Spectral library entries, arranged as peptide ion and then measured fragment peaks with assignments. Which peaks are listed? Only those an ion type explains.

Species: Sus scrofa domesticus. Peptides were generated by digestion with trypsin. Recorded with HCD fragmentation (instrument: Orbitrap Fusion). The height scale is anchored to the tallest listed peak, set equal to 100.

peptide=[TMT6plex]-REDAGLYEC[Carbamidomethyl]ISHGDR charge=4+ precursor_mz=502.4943
102.055 19 imm(E)
110.071 88 imm(H)
133.043 46 imm(C(cam))
136.076 100 imm(Y)
158.092 13 y1-NH3
167.093 7 internal HG-CO
175.119 74 y1
195.088 14 internal HG
197.103 8 internal SH-CO
225.098 36 internal SH
230.170 49 tag ion
242.617 28 y4++
286.133 12 y5++
290.146 6 y2
293.113 11 internal YE
310.115 7 internal HGD
315.674 59 b3++
347.167 52 y3
351.193 6 b4++
379.703 39 b5++
397.146 6 internal SHGD
436.246 83 b6++
467.200 7 y4-NH3
484.226 45 y4
517.777 68 b7++
553.247 10 y5-H2O
571.258 78 y5
582.298 92 b8++
613.313 11 b3-NH3
630.341 12 b3
662.313 17 b9++
684.343 18 y6
741.371 15 b5-NH3
758.398 17 b5
843.486 25 a6
844.371 10 y7
854.454 13 b6-NH3
871.482 33 b6
1006.549 9 a7
1034.543 9 b7
1135.592 7 a8
1163.586 10 b8
Posterior probability: 99%

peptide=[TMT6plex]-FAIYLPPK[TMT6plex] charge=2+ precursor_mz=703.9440
120.081 13 imm(F)
136.076 21 imm(Y)
230.170 100 tag ion
349.244 11 a1
376.276 83 y1
377.238 26 b1
420.281 10 a2
448.275 50 b2
473.328 61 y2
533.365 9 a3
561.360 42 b3
570.381 80 y3
683.465 10 y4
696.427 11 a4
724.422 58 b4
837.506 27 b5
Posterior probability: 99%

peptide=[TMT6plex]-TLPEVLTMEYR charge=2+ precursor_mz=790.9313
102.055 7 imm(E)
136.075 37 imm(Y)
158.092 10 y1-NH3
175.119 44 y1
197.128 11 internal LT-H2O
211.143 7 internal LP
215.138 13 internal LT
227.102 13 internal PE
230.170 100 tag ion
303.223 30 a1
321.154 7 y2-NH3
326.170 19 internal PEV
331.218 80 b1
338.182 40 y2
416.306 11 a2
426.291 8 b2-H2O
444.302 42 b2
513.359 9 a3
541.354 27 b3
670.397 28 b4
769.464 20 b5
882.554 11 b6
911.459 11 y7
983.591 9 b7
1137.558 40 y9
1250.651 13 y10
Posterior probability: 99%

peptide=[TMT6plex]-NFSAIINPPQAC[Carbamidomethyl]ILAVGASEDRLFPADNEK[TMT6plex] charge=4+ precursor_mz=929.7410
120.081 14 imm(F)
226.118 15 internal PQ
228.134 13 internal IN
230.170 65 tag ion
297.156 8 internal PQA
323.171 22 internal PPQ
344.213 9 b1
376.275 55 y1
394.208 16 y5-H2O++
491.282 9 b2
505.318 12 y2
554.239 12 internal PPQAC[Carbamidomethyl]
578.313 21 b3
619.360 29 y3
621.355 12 a4
631.338 8 b4-H2O
649.350 82 b4
659.869 19 y9++
667.321 8 internal PPQAC[Carbamidomethyl]I
717.380 10 y10++
734.439 10 a5
762.433 100 b5
825.419 7 y12++
860.938 9 y13++
875.516 54 b6
877.450 8 y22+++
889.448 37 y14++
902.477 24 y6
909.802 30 y23+++
938.982 27 y15++
961.565 7 a7
972.536 7 b7-NH3
974.501 33 y16++
989.559 79 b7
1031.041 34 y17++
1087.586 14 y18++
1167.600 14 y19++
1203.120 9 y20++
1315.670 11 y22++
Posterior probability: 99%